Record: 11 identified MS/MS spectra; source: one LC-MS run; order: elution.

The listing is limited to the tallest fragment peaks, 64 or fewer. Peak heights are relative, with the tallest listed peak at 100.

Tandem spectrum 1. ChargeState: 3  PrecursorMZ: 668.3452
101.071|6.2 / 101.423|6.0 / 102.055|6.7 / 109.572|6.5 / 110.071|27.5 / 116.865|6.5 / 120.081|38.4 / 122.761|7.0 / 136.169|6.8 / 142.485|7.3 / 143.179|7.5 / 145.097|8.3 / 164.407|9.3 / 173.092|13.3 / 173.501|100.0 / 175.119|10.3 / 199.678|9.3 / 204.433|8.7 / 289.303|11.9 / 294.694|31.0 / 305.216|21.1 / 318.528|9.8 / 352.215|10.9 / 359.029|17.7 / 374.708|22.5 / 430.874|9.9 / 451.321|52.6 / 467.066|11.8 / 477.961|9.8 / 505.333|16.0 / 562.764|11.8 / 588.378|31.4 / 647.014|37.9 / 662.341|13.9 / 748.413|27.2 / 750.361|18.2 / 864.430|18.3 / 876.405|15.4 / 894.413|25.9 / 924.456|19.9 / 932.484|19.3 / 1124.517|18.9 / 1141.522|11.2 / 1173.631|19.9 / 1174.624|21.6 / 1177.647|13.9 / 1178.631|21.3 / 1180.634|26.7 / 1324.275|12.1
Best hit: [TMTpro]-SNEDGSFTIC[Carbamidomethyl]HK[TMTpro]
Certainty: probable, 90%
Other contenders: none in contention
Elemental formula: C73[13C]14H137N19[15N]4O28S
Calculated mass: 2002.0075 Da
Source protein: Copine-8 (Cpne8, Q9DC53)
Observed mass: 2002.014 Da
Fragment ions:
| m/z | ion |
|---|---|
| 451.321 | y(1) |
| 120.081 | F immonium |
| 588.378 | y(2) |
| 294.694 | y(2)++ |
| 110.071 | H immonium |
| 748.413 | y(3) |
| 894.413 | b(6) |
| 374.708 | y(3)++ |
| 1178.631 | y(7)-H2O |
| 305.216 | whole tag |
| 1124.517 | b(8)-H2O |
| 750.361 | b(4) |
| 876.405 | b(6)-H2O |
| 662.341 | p-H2O+++ |
| 102.055 | E immonium |

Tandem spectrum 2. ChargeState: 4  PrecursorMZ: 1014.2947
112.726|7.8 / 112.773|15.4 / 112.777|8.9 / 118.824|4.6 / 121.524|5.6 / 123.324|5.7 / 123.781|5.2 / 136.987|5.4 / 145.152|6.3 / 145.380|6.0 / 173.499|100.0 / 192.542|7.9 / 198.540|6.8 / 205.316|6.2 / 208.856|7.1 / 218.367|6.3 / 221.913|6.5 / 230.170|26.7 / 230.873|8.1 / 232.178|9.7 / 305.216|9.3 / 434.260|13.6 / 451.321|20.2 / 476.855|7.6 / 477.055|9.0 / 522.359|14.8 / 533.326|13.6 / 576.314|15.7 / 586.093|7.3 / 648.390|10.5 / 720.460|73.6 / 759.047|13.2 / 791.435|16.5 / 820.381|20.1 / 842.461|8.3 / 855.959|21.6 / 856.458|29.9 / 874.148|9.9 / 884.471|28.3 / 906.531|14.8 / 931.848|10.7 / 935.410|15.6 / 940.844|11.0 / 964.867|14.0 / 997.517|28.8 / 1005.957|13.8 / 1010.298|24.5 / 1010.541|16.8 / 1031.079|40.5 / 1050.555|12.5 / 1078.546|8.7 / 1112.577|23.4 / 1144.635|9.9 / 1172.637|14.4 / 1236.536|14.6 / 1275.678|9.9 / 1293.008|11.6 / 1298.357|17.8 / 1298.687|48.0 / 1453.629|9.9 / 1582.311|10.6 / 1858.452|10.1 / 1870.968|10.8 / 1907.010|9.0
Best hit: [TMTpro]-TLEENK[TMTpro]EEEGPEPPK[TMTpro]AEAQEGEPTAK[TMTpro]
Certainty: probable, 90%
Other contenders: none in contention
Elemental formula: C151[13C]28H289N35[15N]8O61
Calculated mass: 4053.1536 Da
Source protein: Peptidyl-prolyl cis-trans isomerase E (Ppie, Q9QZH3)
Observed mass: 4053.150 Da
Fragment ions:
| m/z | ion |
|---|---|
| 720.460 | y(4) |
| 1031.079 | y(14)++ |
| 856.458 | b(9)++ 13C |
| 997.517 | b(12)++ |
| 884.471 | b(10)++ |
| 855.959 | b(9)++ |
| 451.321 | y(1) |
| 791.435 | b(8)++ |
| 906.531 | y(6) |
| 522.359 | y(2) |
| 1172.637 | y(17)++ |
| 940.844 | b(17)+++ |
| 648.390 | b(3) |
| 874.148 | b(15)+++ |
| 305.216 | whole tag |
Probably co-isolated: [TMTpro]-EVEMSVDDEDINSSR, charge 2, m/z 1014.97; its peaks: b(2) 533.326, y(5) 576.314, y(7) 820.381, y(8) 935.410, y(11) 1236.536, b(10) 1453.629

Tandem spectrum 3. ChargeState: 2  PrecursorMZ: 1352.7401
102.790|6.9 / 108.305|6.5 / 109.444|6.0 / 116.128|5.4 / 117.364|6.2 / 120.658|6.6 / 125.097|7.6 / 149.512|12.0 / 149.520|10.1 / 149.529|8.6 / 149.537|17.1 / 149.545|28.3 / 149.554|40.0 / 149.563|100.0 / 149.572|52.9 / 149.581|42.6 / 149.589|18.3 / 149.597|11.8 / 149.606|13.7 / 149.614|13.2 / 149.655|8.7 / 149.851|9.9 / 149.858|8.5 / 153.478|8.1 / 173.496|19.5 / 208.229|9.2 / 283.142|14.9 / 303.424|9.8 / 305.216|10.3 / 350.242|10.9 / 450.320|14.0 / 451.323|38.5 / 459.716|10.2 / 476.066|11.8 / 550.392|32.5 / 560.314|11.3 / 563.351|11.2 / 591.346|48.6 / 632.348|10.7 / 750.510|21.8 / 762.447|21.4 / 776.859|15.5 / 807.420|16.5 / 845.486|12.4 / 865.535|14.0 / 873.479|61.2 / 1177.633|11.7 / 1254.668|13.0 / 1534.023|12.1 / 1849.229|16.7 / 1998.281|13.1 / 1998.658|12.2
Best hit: [TMTpro]-GAGTPGQPGQVSQQELDTVVK[TMTpro]
Certainty: probable, 90%
Other contenders: none in contention
Elemental formula: C104[13C]14H196N28[15N]4O39
Calculated mass: 2703.4689 Da
Source protein: Protein ERGIC-53 (Lman1, Q9D0F3)
Observed mass: 2703.466 Da
Fragment ions:
| m/z | ion |
|---|---|
| 873.479 | b(7) |
| 591.346 | b(4) |
| 451.323 | y(1) |
| 550.392 | y(2) |
| 750.510 | y(4) |
| 283.142 | internal-PGQ |
| 865.535 | y(5) |
| 845.486 | a(7) |
| 563.351 | a(4) |
| 305.216 | whole tag |

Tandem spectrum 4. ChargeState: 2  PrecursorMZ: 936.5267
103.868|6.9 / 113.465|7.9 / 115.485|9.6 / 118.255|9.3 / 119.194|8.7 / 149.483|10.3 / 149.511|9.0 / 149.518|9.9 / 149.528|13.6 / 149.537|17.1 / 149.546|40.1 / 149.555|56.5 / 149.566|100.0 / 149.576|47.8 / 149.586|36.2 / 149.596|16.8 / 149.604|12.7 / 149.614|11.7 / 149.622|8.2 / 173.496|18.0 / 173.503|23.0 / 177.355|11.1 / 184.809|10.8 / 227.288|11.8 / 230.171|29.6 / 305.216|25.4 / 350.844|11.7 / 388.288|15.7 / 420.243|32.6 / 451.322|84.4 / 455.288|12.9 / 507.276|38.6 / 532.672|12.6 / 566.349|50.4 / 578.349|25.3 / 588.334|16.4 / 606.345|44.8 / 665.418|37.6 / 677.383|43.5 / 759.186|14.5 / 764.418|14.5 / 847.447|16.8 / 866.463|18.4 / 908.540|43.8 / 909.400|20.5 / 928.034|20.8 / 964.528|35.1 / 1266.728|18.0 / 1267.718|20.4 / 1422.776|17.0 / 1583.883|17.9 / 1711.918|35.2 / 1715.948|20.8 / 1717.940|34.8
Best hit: [TMTpro]-DSVASTVSGVVDK[TMTpro]
Certainty: probable, 90%
Other contenders: none in contention
Elemental formula: C68[13C]14H140N16[15N]4O28
Calculated mass: 1871.0497 Da
Source protein: Perilipin-2 (Plin2, P43883)
Observed mass: 1871.039 Da
Fragment ions:
| m/z | ion |
|---|---|
| 451.322 | y(1) |
| 566.349 | y(2) |
| 606.345 | b(3) |
| 908.540 | y(6) |
| 677.383 | b(4) |
| 507.276 | b(2) |
| 665.418 | y(3) |
| 964.528 | b(7) |
| 420.243 | b(1) |
| 305.216 | whole tag |
| 578.349 | a(3) |
| 1266.728 | y(10) |
| 847.447 | b(6)-H2O |
| 588.334 | b(3)-H2O |
| 764.418 | b(5) |

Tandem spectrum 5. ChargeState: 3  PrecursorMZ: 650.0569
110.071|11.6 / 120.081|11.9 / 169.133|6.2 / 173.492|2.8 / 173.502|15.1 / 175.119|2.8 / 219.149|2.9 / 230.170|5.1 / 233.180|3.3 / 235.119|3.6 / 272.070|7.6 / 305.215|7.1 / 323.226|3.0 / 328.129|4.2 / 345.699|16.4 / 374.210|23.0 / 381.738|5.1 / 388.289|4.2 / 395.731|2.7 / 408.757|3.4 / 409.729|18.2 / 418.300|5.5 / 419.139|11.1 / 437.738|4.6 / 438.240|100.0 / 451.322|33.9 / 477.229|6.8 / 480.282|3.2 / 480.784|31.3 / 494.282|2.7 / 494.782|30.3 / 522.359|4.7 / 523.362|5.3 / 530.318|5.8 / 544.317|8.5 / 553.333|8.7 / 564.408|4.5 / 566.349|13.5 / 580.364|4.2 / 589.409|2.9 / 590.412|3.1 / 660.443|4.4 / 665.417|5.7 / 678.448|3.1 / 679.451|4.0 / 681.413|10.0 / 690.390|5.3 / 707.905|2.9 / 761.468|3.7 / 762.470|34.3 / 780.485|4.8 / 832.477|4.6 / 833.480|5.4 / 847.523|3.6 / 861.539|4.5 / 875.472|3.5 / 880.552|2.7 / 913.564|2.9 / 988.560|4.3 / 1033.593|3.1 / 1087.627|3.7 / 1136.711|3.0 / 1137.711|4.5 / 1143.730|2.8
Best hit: [TMTpro]-TFHGAGLVVPVDK[TMTpro]
Certainty: secure, 99%
Other contenders: none in contention
Elemental formula: C78[13C]14H148N18[15N]4O23
Calculated mass: 1947.1439 Da
Source protein: Histone PARylation factor 1 (Hpf1, Q8CFE2)
Observed mass: 1947.149 Da
Fragment ions:
| m/z | ion |
|---|---|
| 438.240 | b(6)++ |
| 762.470 | y(4) |
| 451.322 | y(1) |
| 494.782 | b(7)++ |
| 374.210 | b(4)++ |
| 409.729 | b(5)++ |
| 345.699 | b(3)++ |
| 566.349 | y(2) |
| 120.081 | F immonium |
| 110.071 | H immonium |
| 553.333 | b(2) |
| 544.317 | b(8)++ |
| 305.215 | whole tag |
| 665.417 | y(3) |
| 690.390 | b(3) |
| 381.738 | y(4)++ |
| 861.539 | y(5) |
| 988.560 | b(7) |
| 1087.627 | b(8) |
| 875.472 | b(6) |

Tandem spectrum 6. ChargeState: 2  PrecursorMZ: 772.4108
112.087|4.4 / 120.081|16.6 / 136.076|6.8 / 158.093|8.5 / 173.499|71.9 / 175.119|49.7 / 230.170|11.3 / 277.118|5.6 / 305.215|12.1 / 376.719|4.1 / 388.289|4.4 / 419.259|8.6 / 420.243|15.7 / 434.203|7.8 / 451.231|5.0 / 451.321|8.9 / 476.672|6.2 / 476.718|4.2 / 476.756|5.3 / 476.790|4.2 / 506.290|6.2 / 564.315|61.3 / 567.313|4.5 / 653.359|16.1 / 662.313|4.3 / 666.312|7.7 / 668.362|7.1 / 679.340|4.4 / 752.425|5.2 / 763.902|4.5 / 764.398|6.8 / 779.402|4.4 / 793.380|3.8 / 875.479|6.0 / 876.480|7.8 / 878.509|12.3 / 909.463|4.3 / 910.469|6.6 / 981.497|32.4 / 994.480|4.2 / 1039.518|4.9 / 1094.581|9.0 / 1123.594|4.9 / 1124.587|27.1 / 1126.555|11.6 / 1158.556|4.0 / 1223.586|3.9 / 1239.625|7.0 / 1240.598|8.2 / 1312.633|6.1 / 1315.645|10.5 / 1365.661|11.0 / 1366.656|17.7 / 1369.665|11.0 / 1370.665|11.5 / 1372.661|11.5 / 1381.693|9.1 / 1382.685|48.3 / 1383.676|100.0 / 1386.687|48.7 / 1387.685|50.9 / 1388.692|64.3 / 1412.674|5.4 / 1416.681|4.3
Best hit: [TMTpro]-DMDLSQYVIR
Certainty: probable, 90%
Other contenders: none in contention
Elemental formula: C61[13C]7H111N15[15N]2O21S
Calculated mass: 1542.8037 Da
Source protein: RNA cytidine acetyltransferase (Nat10, Q8K224)
Observed mass: 1542.807 Da
Fragment ions:
| m/z | ion |
|---|---|
| 175.119 | y(1) |
| 1124.587 | y(9) |
| 420.243 | b(1) |
| 878.509 | y(7) |
| 305.215 | whole tag |
| 158.093 | y(1)-NH3 |
| 666.312 | b(3) |
| 764.398 | p-NH3++ 13C |
| 136.076 | Y immonium |
| 763.902 | p-NH3++ |
| 779.402 | b(4) |
| 112.087 | R-NH3 immonium |
| 994.480 | b(6) |
Probably co-isolated: [TMTpro]-DFTPSGIAGAFR, charge 2, m/z 771.92; its peaks: b(2) 567.313, b(3) 668.362, y(9) 875.479, b(6) 909.463, y(11) 1123.594

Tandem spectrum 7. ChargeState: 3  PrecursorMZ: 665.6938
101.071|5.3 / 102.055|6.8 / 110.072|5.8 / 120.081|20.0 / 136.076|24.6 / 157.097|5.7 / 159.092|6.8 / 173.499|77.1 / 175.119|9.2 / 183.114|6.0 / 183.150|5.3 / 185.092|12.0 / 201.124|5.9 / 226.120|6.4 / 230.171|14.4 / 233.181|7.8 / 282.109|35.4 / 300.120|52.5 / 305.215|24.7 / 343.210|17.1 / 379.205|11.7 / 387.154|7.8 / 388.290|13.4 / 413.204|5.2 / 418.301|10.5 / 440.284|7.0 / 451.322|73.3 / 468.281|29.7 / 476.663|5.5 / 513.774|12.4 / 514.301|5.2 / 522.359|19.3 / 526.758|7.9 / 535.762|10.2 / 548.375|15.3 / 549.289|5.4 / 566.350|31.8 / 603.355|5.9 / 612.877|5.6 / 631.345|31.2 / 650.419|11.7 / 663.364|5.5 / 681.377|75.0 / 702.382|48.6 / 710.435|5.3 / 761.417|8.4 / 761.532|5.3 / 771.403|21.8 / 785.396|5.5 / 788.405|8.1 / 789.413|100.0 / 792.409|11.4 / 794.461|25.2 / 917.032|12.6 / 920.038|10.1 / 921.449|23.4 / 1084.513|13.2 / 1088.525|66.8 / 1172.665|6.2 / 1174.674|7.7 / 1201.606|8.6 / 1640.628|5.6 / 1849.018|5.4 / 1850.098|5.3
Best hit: [TMTpro]-YYASPSDLLDDK[TMTpro]
Certainty: secure, 99%
Other contenders: none in contention
Elemental formula: C78[13C]14H141N15[15N]4O29
Calculated mass: 1994.0494 Da
Source protein: Mediator of RNA polymerase II transcription subunit 1 (Med1, Q925J9)
Observed mass: 1994.060 Da
Fragment ions:
| m/z | ion |
|---|---|
| 789.413 | b(4) |
| 681.377 | y(3) |
| 451.322 | y(1) |
| 1088.525 | b(7) |
| 300.120 | internal-PSD |
| 702.382 | b(3) |
| 282.109 | internal-PSD-H2O |
| 566.350 | y(2) |
| 631.345 | b(2) |
| 468.281 | b(1) |
| 794.461 | y(4) |
| 305.215 | whole tag |
| 136.076 | Y immonium |
| 771.403 | b(4)-H2O |
| 185.092 | internal-SP |
| 1201.606 | b(8) |
| 761.417 | a(4) |
| 387.154 | internal-SPSD |
| 440.284 | a(1) |
| 603.355 | a(2) |
| 157.097 | internal-SP-CO |
| 663.364 | y(3)-H2O |
| 413.204 | internal-PSDL |

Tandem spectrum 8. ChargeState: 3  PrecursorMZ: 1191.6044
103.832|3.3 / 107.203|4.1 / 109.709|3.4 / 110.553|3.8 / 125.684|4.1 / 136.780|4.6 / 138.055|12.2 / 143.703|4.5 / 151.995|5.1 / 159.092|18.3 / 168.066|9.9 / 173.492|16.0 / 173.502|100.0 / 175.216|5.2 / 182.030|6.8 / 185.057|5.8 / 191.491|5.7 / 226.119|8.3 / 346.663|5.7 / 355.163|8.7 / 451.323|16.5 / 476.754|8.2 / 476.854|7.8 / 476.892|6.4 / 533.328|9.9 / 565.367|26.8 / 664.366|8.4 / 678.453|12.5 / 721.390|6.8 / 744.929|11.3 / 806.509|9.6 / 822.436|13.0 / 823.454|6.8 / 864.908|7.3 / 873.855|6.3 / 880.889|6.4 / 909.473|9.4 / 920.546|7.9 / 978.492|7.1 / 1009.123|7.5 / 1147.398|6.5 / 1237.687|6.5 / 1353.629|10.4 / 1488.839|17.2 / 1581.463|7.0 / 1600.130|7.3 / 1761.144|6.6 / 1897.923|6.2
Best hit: [TMTpro]-VEMGTSSQNDVDMSWIPQETLNQINK[TMTpro]
Certainty: probable, 90%
Other contenders: none in contention
Elemental formula: C140[13C]14H248N36[15N]4O52S2
Calculated mass: 3571.7784 Da
Source protein: Translocon-associated protein subunit alpha (Ssr1, Q9CY50)
Observed mass: 3571.791 Da
Fragment ions:
| m/z | ion |
|---|---|
| 565.367 | y(2) |
| 159.092 | W immonium |
| 1488.839 | y(10) |
| 451.323 | y(1) |
| 822.436 | b(5) |
| 678.453 | y(3) |
| 744.929 | y(10)++ |
| 1353.629 | b(10) |
| 533.328 | b(2) |
| 806.509 | y(4) |
| 909.473 | b(6) |
| 355.163 | internal-PQE |
| 664.366 | b(3) |
| 920.546 | y(5) |
| 978.492 | b(7)-H2O |
| 721.390 | b(4) |

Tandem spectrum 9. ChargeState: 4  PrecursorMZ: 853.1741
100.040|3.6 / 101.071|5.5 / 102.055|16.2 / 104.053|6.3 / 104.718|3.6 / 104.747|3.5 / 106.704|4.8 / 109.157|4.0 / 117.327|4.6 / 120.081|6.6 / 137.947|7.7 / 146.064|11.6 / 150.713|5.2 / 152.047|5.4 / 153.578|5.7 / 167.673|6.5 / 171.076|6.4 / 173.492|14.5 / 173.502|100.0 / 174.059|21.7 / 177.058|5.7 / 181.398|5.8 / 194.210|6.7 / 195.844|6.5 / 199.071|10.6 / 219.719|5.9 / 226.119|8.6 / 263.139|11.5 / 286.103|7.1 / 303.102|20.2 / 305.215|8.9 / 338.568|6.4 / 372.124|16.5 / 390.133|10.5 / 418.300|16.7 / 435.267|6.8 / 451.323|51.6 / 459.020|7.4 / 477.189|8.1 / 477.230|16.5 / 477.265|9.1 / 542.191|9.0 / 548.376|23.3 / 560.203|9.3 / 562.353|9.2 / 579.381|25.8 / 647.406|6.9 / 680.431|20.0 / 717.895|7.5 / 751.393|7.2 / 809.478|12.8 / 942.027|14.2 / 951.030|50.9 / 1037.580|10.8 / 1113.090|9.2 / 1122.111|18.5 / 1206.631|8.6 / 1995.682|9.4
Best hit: [Acetyl]-MESSTSSSGSALGAVDPQLQHFIEVETQK[TMTpro]
Certainty: probable, 90%
Other contenders: none in contention
Elemental formula: C139[13C]7H234N36[15N]2O53S
Calculated mass: 3408.6680 Da
Source protein: Mitochondrial import inner membrane translocase subunit Tim8 A (Timm8a1, Q9WVA2)
Observed mass: 3408.667 Da
Fragment ions:
| m/z | ion |
|---|---|
| 451.323 | y(1) |
| 951.030 | y(13)++ |
| 579.381 | y(2) |
| 174.059 | b(1) |
| 303.102 | b(2) |
| 680.431 | y(3) |
| 1122.111 | y(17)++ |
| 372.124 | b(3)-H2O |
| 102.055 | E immonium |
| 942.027 | y(13)-H2O++ |
| 809.478 | y(4) |
| 146.064 | a(1) |
| 1037.580 | y(6) |
| 390.133 | b(3) |
| 560.203 | b(5)-H2O |
| 562.353 | y(2)-NH3 |
| 1113.090 | y(17)-H2O++ |
| 305.215 | whole tag |
| 226.119 | internal-PQ |
| 717.895 | y(9)++ |
| 751.393 | internal-PQLQHF |
| 120.081 | F immonium |
| 104.053 | M immonium |
| 101.071 | Q immonium |

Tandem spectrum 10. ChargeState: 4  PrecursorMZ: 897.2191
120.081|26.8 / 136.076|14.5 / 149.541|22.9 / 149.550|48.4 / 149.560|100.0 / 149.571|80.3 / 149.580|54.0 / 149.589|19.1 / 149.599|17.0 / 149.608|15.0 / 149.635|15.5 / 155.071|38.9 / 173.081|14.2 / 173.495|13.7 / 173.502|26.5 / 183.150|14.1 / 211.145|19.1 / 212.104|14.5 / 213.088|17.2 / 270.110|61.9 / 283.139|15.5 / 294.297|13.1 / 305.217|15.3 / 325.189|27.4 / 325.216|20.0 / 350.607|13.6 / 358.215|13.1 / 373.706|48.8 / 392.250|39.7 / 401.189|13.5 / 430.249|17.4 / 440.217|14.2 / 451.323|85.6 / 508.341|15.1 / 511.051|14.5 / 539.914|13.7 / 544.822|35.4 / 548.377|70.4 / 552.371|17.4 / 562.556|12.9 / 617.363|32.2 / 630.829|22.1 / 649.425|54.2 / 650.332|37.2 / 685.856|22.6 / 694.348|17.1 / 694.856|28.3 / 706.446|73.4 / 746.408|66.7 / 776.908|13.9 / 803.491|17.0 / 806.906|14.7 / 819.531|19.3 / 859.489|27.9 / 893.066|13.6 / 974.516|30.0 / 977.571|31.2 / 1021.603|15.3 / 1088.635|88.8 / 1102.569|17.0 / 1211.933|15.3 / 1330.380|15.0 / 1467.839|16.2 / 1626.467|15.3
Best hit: [TMTpro]-SPQELDQGTGAALC[Carbamidomethyl]FFNPLFPGDLGPTK[TMTpro]
Certainty: probable, 90%
Other contenders: none in contention
Elemental formula: C150[13C]14H251N35[15N]4O48S
Calculated mass: 3584.8471 Da
Source protein: Ras and Rab interactor 1 (Rin1, Q921Q7)
Observed mass: 3584.847 Da
Fragment ions:
| m/z | ion |
|---|---|
| 1088.635 | y(8) |
| 451.323 | y(1) |
| 706.446 | y(4) |
| 746.408 | b(4) |
| 270.110 | internal-PGD |
| 649.425 | y(3) |
| 392.250 | b(1) |
| 544.822 | y(8)++ |
| 617.363 | b(3) |
| 974.516 | b(6) |
| 859.489 | b(5) |
| 325.189 | internal-NPL |
| 120.081 | F immonium |
| 325.216 | y(3)++ |
| 819.531 | y(5) |
| 552.371 | y(2) |
| 1102.569 | b(7) |
| 305.217 | whole tag |
| 440.217 | internal-PGDLG |
| 358.215 | internal-PLF |

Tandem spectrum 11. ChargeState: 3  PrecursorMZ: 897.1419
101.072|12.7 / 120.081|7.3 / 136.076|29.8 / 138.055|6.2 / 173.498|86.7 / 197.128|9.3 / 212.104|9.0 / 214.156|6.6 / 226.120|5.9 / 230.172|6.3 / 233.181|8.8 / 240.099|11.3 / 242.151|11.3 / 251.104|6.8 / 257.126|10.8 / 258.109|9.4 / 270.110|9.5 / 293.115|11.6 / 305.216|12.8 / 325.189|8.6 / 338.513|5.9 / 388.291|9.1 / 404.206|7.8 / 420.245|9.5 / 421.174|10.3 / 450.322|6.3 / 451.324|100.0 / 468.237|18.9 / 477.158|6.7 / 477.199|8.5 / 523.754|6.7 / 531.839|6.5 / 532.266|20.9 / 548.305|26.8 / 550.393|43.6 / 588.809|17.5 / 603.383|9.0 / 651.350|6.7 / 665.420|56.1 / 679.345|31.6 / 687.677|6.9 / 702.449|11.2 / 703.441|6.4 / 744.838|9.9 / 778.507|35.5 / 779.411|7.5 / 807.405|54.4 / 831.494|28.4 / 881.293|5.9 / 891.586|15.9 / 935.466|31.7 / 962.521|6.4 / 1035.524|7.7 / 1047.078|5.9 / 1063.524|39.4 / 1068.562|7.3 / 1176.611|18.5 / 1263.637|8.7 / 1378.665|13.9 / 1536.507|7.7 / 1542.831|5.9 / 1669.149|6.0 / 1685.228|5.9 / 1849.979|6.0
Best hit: [TMTpro]-DQMQQQLSDYEQLLDVK[TMTpro]
Certainty: secure, 99%
Other contenders: none in contention
Elemental formula: C104[13C]14H191N25[15N]4O39S
Calculated mass: 2688.3926 Da
Source protein: Lamin-B1 (Lmnb1, P14733)
Observed mass: 2688.404 Da
Fragment ions:
| m/z | ion |
|---|---|
| 451.324 | y(1) |
| 665.420 | y(3) |
| 807.405 | b(4) |
| 550.393 | y(2) |
| 1063.524 | b(6) |
| 778.507 | y(4) |
| 935.466 | b(5) |
| 679.345 | b(3) |
| 136.076 | Y immonium |
| 548.305 | b(2) |
| 1176.611 | b(7) |
| 891.586 | y(5) |
| 1378.665 | b(9) |
| 305.216 | whole tag |
| 101.072 | Q immonium |
| 293.115 | internal-YE |
| 242.151 | internal-QL |
| 240.099 | internal-EQ-H2O |
| 257.126 | internal-QQ |
| 421.174 | internal-YEQ |
| 420.245 | b(1) |
| 258.109 | internal-EQ |
| 1263.637 | b(8) |
| 1035.524 | a(6) |
| 779.411 | a(4) |
| 651.350 | a(3) |
| 214.156 | internal-QL-CO |

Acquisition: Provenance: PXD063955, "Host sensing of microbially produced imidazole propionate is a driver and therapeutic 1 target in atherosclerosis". Sample: Mus musculus. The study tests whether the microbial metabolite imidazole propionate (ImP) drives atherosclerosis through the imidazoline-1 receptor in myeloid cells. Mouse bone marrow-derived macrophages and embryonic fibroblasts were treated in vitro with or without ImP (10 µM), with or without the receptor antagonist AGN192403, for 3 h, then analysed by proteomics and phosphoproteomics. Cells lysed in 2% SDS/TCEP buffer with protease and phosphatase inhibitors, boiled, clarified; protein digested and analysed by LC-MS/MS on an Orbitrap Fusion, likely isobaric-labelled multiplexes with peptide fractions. The proteins had been digested by trypsin. The peptide ions were fragmented by HCD; the mass spectrometer was Orbitrap Fusion.